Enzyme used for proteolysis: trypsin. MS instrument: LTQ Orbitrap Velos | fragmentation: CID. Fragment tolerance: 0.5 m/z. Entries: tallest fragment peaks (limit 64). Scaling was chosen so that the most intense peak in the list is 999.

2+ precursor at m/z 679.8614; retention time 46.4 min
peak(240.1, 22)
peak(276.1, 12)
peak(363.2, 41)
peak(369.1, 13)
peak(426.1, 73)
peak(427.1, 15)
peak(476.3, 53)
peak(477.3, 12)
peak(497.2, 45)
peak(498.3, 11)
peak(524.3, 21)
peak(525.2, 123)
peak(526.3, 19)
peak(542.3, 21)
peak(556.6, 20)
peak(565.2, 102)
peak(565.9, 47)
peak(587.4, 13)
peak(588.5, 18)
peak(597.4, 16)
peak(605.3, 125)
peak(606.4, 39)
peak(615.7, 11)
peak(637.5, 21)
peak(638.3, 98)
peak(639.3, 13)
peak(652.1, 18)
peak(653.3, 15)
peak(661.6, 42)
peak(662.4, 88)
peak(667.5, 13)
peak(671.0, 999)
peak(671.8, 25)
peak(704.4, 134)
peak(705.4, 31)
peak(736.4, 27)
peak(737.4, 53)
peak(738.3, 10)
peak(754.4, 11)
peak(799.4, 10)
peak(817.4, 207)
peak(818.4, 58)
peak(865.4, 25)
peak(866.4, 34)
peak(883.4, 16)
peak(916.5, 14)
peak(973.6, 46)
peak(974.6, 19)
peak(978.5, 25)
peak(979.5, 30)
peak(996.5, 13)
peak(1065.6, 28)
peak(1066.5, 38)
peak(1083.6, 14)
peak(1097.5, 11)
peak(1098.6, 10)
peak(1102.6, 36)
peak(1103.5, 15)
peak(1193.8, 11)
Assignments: 276.1 -> y2 +KE; 363.2 -> y3 +S; 476.3 -> y4 +L; 605.3 -> y5 +E; 704.4 -> y6 +V; 817.4 -> y7 +I; 973.6 -> y9 +GV; 1102.6 -> y10 +E; 542.3 -> b5; 754.4 -> b7 +IV; 883.4 -> b8 +E; 996.5 -> b9 +L; 240.1 -> b2-NH3; 426.1 -> b4-NH3; 524.3 -> b5-H2O; 525.2 -> b5-NH3; 637.5 -> b6-H2O; 638.3 -> b6-NH3; 736.4 -> b7-H2O; 737.4 -> b7-NH3; 865.4 -> b8-H2O; 866.4 -> b8-NH3; 978.5 -> b9-H2O; 979.5 -> b9-NH3; 1065.6 -> b10-H2O; 1066.5 -> b10-NH3; 671.0 -> parent-H2O²⁺; 427.1 -> b4-NH3 M+1; 477.3 -> y4 M+1; 526.3 -> b5-NH3 M+1; 606.4 -> y5 M+1; 639.3 -> b6-NH3 M+1; 705.4 -> y6 M+1; 738.3 -> b7-NH3 M+1; 818.4 -> y7 M+1; 974.6 -> y9 M+1; 1103.5 -> y10 M+1
Leading candidate: QQEGVIVELSKE (very likely, 90%) / QQEGVIVEISKE (long shot, 5%)
PTMs: none | Chemical formula: C58H99N15O22 | Intensity explained: 82% | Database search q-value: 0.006 | Cleavage: one end was not made by the enzyme | Residues the ladder does not order: G4-V5, K11-E12